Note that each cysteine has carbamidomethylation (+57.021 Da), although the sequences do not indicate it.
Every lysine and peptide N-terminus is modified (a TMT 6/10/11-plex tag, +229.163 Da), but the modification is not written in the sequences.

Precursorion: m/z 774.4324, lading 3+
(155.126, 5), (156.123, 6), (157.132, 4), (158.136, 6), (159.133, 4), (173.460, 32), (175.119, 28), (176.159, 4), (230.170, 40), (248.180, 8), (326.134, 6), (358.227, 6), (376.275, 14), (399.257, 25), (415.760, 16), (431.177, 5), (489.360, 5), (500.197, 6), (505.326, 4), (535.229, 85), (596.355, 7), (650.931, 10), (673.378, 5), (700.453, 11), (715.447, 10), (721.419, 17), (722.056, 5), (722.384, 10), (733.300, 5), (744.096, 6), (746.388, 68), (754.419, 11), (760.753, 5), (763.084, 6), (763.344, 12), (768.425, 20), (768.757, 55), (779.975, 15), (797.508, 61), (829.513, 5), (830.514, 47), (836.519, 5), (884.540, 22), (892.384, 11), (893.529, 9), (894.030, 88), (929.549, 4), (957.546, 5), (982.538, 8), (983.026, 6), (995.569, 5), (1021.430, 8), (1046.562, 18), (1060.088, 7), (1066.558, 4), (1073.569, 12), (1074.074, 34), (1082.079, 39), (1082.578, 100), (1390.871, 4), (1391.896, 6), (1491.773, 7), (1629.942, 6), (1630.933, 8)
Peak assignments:
894.030 → b9++
535.229 → y4
746.388 → y10++
768.757 → prec-NH3+++
830.514 → b3
230.170 → whole tag
175.119 → y1
768.425 → prec-H2O+++
415.760 → b3++
779.975 → b7++
763.344 → y6
892.384 → y7
650.931 → b5++
715.447 → b6++
1021.430 → y8
982.538 → y12++
1491.773 → y10
358.227 → b1
836.519 → b8++
929.549 → b10++
Candidates: {"QKDLKEELDACER": "almost certain"}
Modified residues: only the fixed ones | Calculated monoisotopic mass: 2320.2665 Da | Error: +3.8 ppm | Matched intensity: 49% | Backbone bonds with an ion: 9 of 12 | Source protein: Coiled-coil domain-containing protein 136 (CCDC136, Q96JN2) | Location: 888-900 | Neutral mass: 2320.275 Da | Order not shown by the fragments: K2-D3, L4-K5, C11-E12

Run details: The material is from Homo sapiens. Experimental condition: material: sperm from semen; clinical group: normal. The digesting enzyme was trypsin. Setup: Orbitrap Fusion, HCD.